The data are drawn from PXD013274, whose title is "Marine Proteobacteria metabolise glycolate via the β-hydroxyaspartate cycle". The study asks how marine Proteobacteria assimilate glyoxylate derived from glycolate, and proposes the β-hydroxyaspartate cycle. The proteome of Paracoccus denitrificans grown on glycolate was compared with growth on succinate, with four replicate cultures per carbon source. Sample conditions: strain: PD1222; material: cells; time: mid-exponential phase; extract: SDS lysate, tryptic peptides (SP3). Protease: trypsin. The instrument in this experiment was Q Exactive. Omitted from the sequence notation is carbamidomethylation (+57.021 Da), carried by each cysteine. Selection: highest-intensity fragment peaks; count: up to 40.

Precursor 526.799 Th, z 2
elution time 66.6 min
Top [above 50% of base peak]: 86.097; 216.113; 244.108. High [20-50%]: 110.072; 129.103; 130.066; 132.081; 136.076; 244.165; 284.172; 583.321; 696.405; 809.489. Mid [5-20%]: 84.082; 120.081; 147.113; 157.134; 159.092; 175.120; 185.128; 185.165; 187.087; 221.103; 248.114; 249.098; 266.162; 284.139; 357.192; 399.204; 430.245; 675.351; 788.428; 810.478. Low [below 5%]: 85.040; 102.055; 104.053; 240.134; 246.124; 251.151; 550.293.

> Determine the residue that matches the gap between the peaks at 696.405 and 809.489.
gap=113.084; residue=leucine or isoleucine (L/I); residue mass=113.084

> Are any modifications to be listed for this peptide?
No, none to report.

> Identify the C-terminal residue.
K, lysine.

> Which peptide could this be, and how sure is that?
* GWLLGELHK (99%)

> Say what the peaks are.
Imm-K-NH3: 84.08
Imm-L/I: 86.10
Imm-E: 102.06
Imm-H: 110.07
y1-H2O: 129.10
y1: 147.11
Imm-W: 159.09
a2: 216.11
b2: 244.11
internal-LH: 251.15
y2-H2O: 266.16
y2: 284.17
b3: 357.19
y5: 583.32
y6: 696.41
y7: 809.49

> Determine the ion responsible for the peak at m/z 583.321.
Peak at m/z 583.321, assigned y5: the last 5 residues (GELHK), charge 1+.

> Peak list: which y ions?
y1, y2, y5, y6 and y7.

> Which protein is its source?
3-methylmercaptopropionyl-CoA dehydrogenase (Pden_2868, A1B608), residues 273 to 281.

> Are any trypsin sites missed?
Zero missed sites.